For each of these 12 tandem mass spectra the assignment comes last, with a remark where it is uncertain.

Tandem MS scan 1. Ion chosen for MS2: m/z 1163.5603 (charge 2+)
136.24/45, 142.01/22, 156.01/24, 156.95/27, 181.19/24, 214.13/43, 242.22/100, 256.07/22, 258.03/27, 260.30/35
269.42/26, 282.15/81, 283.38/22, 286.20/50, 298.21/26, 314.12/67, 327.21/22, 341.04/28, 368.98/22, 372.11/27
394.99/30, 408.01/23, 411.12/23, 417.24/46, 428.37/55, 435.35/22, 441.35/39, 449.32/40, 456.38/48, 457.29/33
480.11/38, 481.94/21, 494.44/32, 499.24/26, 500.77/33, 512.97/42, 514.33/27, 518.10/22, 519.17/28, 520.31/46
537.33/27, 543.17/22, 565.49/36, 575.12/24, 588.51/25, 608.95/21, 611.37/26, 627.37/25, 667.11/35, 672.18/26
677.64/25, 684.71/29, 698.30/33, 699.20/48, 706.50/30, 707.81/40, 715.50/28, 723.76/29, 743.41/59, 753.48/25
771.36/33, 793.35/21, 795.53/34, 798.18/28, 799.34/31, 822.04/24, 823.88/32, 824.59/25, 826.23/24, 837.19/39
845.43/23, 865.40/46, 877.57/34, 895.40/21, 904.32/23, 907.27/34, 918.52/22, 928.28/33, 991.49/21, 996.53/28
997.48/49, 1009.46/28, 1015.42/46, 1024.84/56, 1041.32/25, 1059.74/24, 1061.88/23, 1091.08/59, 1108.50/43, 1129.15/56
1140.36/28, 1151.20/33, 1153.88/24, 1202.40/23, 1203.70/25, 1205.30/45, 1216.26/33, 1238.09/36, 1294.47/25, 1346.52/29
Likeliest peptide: unidentified

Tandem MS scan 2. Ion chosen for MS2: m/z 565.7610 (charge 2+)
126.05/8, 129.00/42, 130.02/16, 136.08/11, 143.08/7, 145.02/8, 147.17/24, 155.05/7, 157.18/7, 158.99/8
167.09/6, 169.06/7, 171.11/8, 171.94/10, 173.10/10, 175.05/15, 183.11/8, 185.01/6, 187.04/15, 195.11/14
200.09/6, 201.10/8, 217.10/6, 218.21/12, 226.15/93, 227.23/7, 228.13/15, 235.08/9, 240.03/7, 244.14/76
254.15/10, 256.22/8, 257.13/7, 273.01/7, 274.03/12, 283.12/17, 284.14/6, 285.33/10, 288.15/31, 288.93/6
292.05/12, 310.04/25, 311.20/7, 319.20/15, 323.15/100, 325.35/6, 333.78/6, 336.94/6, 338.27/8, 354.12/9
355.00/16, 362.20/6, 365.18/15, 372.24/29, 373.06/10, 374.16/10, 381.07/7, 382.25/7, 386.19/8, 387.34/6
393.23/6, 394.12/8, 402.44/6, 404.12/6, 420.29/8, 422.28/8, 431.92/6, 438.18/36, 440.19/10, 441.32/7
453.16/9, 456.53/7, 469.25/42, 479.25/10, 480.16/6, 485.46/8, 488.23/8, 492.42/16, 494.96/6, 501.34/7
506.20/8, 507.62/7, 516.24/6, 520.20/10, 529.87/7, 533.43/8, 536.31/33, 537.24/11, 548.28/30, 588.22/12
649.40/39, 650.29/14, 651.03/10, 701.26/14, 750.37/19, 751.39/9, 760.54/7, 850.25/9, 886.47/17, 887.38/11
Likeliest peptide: no peptide assigned

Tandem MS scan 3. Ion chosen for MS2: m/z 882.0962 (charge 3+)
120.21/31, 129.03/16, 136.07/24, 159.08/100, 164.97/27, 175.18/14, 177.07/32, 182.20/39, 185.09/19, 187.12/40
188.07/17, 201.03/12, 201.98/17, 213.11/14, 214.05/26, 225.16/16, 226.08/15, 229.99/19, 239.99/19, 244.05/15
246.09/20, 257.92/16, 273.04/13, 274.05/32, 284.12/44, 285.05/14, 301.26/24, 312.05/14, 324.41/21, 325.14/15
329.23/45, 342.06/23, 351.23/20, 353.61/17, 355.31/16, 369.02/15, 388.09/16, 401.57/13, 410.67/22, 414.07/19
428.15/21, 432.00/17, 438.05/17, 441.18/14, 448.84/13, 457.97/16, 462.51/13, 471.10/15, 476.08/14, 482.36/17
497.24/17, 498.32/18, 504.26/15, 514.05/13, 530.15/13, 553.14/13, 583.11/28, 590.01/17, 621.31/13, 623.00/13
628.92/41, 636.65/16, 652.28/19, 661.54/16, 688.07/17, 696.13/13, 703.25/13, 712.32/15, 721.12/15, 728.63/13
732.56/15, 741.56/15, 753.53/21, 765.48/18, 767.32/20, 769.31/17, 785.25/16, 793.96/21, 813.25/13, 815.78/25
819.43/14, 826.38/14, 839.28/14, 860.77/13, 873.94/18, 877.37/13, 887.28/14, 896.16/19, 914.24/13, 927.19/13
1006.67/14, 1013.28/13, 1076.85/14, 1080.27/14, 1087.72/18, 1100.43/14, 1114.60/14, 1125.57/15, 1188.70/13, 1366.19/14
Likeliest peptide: no confident match

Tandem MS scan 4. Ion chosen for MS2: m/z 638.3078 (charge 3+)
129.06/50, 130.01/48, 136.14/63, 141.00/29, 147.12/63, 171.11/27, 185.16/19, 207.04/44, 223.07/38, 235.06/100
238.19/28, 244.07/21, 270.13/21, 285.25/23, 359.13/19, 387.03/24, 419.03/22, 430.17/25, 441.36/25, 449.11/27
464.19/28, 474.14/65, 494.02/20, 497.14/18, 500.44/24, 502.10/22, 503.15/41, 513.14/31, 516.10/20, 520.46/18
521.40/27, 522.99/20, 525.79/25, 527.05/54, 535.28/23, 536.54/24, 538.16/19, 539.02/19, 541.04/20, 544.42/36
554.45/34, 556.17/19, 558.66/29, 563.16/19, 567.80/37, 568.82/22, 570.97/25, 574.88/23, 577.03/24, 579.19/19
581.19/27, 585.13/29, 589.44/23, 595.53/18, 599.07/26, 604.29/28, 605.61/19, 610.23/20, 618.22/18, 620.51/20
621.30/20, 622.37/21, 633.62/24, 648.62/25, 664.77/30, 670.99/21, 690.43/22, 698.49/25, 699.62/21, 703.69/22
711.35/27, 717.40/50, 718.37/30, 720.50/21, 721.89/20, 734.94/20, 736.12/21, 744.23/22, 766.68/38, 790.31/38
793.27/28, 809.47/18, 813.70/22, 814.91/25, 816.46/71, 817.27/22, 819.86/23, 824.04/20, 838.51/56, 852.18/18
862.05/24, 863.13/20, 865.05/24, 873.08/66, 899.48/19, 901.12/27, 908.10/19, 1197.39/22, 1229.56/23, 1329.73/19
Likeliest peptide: no peptide assigned

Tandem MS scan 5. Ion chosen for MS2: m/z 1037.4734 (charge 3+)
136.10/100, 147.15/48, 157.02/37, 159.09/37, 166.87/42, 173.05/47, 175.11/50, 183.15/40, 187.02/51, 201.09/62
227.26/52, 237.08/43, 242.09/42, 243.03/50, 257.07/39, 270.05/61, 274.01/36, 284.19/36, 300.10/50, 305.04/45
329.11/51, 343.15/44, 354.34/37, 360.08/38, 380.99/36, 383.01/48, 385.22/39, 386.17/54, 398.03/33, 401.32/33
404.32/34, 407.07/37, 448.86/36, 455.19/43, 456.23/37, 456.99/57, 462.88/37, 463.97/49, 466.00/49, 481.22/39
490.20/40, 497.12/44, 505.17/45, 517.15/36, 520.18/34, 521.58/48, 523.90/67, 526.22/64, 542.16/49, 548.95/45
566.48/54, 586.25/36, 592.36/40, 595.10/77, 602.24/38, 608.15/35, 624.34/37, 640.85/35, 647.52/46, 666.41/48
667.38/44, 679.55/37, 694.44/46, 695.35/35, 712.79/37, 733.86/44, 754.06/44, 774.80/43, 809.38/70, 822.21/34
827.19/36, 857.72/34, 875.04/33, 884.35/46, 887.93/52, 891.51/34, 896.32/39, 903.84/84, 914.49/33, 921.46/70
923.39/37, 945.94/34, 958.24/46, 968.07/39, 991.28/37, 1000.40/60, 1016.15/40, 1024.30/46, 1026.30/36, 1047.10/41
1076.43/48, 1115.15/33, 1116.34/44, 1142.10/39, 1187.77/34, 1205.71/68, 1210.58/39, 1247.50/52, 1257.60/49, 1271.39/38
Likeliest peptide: none found

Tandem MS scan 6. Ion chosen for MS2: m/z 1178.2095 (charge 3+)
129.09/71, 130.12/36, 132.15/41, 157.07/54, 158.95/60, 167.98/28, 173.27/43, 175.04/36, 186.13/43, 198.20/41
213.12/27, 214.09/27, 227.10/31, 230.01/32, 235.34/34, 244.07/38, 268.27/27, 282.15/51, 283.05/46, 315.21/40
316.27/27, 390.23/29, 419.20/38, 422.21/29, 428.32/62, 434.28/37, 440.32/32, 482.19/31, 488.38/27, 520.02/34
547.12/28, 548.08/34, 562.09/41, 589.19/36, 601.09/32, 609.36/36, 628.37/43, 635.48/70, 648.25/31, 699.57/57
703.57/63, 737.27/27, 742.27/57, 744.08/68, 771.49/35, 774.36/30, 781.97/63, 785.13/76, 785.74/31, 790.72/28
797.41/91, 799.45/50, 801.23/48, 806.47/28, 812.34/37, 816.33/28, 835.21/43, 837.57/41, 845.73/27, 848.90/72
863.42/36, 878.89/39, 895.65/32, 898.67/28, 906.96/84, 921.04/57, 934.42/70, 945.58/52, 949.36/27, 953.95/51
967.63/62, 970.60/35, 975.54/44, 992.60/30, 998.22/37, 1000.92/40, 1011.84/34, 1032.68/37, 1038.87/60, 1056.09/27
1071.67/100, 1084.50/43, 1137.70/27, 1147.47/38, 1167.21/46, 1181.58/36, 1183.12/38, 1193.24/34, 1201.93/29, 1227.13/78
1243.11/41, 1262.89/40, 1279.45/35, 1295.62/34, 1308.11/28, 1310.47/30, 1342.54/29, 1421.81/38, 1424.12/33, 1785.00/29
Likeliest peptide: unassigned

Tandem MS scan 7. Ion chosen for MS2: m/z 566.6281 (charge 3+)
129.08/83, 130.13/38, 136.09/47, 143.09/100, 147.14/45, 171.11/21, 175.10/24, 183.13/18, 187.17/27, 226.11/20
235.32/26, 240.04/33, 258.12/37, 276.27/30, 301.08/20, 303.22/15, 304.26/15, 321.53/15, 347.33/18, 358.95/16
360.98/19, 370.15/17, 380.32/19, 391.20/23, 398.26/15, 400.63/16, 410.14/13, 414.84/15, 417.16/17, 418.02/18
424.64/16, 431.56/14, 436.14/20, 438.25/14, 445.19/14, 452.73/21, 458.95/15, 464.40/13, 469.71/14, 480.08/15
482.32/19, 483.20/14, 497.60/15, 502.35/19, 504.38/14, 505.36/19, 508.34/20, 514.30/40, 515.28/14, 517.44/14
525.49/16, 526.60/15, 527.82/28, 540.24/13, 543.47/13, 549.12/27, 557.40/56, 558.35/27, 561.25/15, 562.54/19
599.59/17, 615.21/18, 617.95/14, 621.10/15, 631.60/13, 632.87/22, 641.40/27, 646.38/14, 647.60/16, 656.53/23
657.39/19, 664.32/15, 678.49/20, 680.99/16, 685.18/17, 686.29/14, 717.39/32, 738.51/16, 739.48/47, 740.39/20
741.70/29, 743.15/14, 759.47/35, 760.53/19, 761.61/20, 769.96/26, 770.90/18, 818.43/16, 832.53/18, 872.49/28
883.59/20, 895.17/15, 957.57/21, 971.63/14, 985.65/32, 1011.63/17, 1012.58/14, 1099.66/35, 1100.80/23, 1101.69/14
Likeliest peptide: KECS[Phospho]IACGLVLQLLK
Match confidence: fairly confident, 95%
Ions assigned: 147.14 (y1), 258.12 (b2), 599.59 (b11^2), 641.40 (b5), 717.39 (b7-98), 872.49 (b8), 883.59 (y8), 985.65 (b9), 1099.66 (b11-98), 1100.80 (b11-98 M+1)

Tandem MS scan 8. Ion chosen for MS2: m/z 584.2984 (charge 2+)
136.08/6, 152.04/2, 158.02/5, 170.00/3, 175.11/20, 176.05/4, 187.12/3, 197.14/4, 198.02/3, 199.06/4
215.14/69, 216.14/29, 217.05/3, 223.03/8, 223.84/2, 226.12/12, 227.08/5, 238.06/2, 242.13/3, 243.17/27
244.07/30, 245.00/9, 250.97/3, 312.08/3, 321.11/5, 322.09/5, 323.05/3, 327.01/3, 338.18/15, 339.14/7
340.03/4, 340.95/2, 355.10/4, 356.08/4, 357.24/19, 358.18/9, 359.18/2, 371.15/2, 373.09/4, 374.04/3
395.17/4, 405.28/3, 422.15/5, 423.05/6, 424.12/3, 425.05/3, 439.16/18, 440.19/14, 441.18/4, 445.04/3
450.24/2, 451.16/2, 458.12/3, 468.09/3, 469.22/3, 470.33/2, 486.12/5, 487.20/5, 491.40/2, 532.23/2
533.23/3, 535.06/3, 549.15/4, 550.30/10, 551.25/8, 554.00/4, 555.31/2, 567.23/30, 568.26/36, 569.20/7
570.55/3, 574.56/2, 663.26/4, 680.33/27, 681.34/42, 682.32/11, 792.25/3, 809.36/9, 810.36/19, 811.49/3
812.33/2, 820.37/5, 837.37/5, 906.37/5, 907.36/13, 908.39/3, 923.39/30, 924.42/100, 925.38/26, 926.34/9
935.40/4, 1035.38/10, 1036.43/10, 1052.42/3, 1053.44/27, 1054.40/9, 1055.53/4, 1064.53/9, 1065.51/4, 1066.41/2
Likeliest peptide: LQDELVT[Phospho]LR selected as M+1
Match confidence: fairly confident, 95%
Ions assigned: 158.02 (y1-17), 175.11 (y1), 242.13 (b2), 357.24 (b3), 371.15 (y3-98), 468.09 (b4-18), 486.12 (b4), 550.30 (y4-18), 568.26 (y4), 569.20 (y4 M+1), 680.33 (b6-18), 681.34 (y5), 682.32 (y5 M+1), 810.36 (y6), 811.49 (y6 M+1), 907.36 (y7-18), 925.38 (y7), 926.34 (y7 M+1), 1035.38 (y8-18), 1036.43 (y8-17), 1053.44 (y8), 1054.40 (y8 M+1)

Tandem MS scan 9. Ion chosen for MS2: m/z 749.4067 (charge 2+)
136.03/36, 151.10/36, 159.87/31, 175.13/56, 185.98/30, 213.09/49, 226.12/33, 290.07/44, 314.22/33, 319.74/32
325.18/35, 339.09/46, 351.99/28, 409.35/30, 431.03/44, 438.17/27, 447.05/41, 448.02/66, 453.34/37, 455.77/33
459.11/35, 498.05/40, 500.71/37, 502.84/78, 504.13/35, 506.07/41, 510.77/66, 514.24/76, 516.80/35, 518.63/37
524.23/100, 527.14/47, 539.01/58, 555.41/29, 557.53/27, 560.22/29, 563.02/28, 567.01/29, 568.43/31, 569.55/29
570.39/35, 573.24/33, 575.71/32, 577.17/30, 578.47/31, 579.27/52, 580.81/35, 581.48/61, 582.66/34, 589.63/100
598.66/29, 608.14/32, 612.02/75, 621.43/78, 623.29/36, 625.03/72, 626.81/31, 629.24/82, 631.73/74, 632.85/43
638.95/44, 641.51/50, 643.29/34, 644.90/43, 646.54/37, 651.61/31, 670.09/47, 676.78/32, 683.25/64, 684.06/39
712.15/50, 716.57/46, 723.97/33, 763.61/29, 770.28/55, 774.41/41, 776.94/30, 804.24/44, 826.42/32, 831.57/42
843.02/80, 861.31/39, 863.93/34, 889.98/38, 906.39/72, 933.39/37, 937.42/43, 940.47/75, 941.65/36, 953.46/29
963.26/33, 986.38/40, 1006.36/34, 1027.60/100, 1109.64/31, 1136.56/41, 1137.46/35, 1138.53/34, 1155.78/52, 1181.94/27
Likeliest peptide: unidentified

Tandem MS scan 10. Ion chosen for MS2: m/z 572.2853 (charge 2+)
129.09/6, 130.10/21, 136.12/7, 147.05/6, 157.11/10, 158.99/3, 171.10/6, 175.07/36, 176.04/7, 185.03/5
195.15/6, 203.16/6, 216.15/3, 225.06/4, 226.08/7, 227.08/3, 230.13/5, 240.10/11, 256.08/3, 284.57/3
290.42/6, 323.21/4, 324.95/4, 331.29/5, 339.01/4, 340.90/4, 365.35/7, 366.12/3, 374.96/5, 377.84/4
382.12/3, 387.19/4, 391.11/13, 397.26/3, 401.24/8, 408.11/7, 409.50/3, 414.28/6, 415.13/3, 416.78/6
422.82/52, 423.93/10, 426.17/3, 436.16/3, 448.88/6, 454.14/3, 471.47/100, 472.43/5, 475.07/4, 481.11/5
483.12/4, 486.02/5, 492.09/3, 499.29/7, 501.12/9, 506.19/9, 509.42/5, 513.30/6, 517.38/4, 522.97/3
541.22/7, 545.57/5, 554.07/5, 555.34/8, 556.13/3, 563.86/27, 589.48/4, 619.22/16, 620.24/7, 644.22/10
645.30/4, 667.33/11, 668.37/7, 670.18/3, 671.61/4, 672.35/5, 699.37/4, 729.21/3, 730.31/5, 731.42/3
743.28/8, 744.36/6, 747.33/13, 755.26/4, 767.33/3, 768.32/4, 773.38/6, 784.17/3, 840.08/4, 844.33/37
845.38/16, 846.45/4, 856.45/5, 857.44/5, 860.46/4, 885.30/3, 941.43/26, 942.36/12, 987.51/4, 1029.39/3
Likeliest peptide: no confident match

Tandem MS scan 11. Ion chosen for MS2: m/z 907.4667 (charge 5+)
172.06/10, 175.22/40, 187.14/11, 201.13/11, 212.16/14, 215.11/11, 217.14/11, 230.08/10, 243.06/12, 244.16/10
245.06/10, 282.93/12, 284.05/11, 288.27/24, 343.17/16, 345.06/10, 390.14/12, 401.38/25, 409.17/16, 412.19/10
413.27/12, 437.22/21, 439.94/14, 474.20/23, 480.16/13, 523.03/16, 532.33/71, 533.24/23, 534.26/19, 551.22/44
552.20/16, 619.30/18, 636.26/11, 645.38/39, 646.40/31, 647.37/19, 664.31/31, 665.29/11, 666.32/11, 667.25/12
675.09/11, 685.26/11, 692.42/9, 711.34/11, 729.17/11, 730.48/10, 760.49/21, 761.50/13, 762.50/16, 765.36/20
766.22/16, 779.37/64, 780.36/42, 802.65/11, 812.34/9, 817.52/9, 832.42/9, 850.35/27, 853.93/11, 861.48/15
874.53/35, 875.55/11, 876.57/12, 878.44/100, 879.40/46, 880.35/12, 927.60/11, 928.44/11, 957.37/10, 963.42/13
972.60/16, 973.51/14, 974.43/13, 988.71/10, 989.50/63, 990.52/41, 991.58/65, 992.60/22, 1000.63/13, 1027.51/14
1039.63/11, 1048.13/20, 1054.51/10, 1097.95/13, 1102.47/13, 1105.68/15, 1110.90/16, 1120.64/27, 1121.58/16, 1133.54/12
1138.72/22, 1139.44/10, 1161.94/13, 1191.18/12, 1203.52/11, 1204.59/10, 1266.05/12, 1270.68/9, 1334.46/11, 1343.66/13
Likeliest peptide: no reliable match

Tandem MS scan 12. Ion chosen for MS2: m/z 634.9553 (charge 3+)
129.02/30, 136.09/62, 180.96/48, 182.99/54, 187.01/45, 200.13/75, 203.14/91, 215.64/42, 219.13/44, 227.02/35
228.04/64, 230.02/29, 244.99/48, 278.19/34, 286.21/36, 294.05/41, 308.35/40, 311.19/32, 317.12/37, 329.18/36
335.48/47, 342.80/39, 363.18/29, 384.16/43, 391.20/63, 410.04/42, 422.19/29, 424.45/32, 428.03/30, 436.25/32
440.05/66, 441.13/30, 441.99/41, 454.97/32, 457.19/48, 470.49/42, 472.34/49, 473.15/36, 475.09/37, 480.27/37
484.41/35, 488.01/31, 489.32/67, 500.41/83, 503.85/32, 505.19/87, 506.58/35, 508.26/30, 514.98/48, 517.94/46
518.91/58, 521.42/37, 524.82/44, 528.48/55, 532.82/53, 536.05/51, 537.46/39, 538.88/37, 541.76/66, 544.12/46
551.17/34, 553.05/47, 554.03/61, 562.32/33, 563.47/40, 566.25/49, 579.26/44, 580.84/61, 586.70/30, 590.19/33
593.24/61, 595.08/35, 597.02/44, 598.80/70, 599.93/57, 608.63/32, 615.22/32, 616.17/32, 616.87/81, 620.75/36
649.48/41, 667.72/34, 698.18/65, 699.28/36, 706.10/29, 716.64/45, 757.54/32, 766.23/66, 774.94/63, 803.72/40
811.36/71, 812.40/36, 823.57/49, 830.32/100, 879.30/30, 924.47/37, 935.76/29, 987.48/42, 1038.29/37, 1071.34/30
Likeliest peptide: SVGEPQHY[Phospho]SAPSLPEPK
Match confidence: tentative, 45%
Also possible: SVGEPQHYSAPS[Phospho]LPEPK, doubtful, 25%; SVGEPQHYS[Phospho]APSLPEPK, doubtful, 20%
The peaks do not settle the modification site.
Ions assigned (first sequence): 187.01 (b2), 766.23 (y13^2 or b14^2), 830.32 (b15^2 or y14^2)

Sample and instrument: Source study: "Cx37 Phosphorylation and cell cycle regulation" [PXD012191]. Source species: Mus musculus. The study maps phosphorylation sites on connexin 37 that regulate growth arrest, proliferation or death. Rat insulinoma cells inducibly expressing mouse Cx37 were induced with doxycycline for 24 h, left untreated or treated with a PKC activator (phorbol ester) or a PKC inhibitor (bisindolylmaleimide), and Cx37 was immunoprecipitated for phosphosite mapping. For these measurements the instrument was Orbitrap Fusion Lumos. Fragment m/z values are accurate only to about 0.5.